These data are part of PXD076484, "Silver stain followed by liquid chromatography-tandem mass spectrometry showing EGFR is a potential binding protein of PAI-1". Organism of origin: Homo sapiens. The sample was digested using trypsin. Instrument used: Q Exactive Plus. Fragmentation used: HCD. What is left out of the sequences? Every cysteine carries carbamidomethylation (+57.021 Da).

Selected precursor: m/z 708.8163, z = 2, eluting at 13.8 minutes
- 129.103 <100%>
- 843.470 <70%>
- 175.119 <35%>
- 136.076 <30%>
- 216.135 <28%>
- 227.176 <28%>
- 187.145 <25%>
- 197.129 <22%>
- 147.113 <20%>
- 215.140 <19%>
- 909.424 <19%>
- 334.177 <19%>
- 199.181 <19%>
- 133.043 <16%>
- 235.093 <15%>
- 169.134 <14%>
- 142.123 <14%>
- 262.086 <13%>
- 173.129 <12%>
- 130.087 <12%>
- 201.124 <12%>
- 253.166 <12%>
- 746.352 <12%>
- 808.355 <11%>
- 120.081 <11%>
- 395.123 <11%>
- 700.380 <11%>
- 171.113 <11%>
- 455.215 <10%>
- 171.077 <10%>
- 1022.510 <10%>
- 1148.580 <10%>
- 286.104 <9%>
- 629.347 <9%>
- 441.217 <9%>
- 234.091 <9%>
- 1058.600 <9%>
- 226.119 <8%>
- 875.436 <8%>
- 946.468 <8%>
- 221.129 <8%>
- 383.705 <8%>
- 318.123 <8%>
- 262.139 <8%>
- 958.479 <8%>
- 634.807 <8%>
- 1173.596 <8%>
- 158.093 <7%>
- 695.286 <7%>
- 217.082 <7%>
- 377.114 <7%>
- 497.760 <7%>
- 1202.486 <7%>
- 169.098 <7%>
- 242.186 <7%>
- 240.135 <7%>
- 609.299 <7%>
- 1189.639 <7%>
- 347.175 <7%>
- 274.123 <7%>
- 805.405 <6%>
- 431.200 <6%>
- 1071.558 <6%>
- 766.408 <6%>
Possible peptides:
1. LTADAHHYLCTD	99%
Modified residues: only the fixed ones
Formula: C60H89N17O21S
Precursor error: +2.9 ppm
Cleavages seen: 6 of 11
Source protein: Tyrosine-protein kinase JAK1 (JAK1, P23458)
Neutral mass: 1415.618 Da
Fragment matches:
- 129.103 <100%> <none>
- 843.470 <70%> <none>
- 175.119 <35%> <none>
- 136.076 <30%> <immonium Y>
- 216.135 <28%> <none>
- 227.176 <28%> <none>
- 187.145 <25%> <a2>
- 197.129 <22%> <b2-18>
- 147.113 <20%> <none>
- 215.140 <19%> <b2>
- 909.424 <19%> <b8>
- 334.177 <19%> <none>
- 199.181 <19%> <none>
- 133.043 <16%> <immonium C(cam)>
- 235.093 <15%> <y2>
- 169.134 <14%> <none>
- 142.123 <14%> <none>
- 262.086 <13%> <none>
- 173.129 <12%> <none>
- 130.087 <12%> <none>
- 201.124 <12%> <none>
- 253.166 <12%> <none>
- 746.352 <12%> <b7>
- 808.355 <11%> <none>
- 120.081 <11%> <none>
- 395.123 <11%> <y3>
- 700.380 <11%> <none>
- 171.113 <11%> <none>
- 455.215 <10%> <b8^2>
- 171.077 <10%> <none>
- 1022.510 <10%> <b9>
- 1148.580 <10%> <none>
- 286.104 <9%> <none>
- 629.347 <9%> <none>
- 441.217 <9%> <none>
- 234.091 <9%> <none>
- 1058.600 <9%> <none>
- 226.119 <8%> <none>
- 875.436 <8%> <none>
- 946.468 <8%> <none>
- 221.129 <8%> <none>
- 383.705 <8%> <none>
- 318.123 <8%> <none>
- 262.139 <8%> <none>
- 958.479 <8%> <none>
- 634.807 <8%> <none>
- 1173.596 <8%> <none>
- 158.093 <7%> <none>
- 695.286 <7%> <none>
- 217.082 <7%> <y2-18>
- 377.114 <7%> <y3-18>
- 497.760 <7%> <none>
- 1202.486 <7%> <y10>
- 169.098 <7%> <none>
- 242.186 <7%> <none>
- 240.135 <7%> <none>
- 609.299 <7%> <b6>
- 1189.639 <7%> <none>
- 347.175 <7%> <none>
- 274.123 <7%> <none>
- 805.405 <6%> <none>
- 431.200 <6%> <none>
- 1071.558 <6%> <none>
- 766.408 <6%> <none>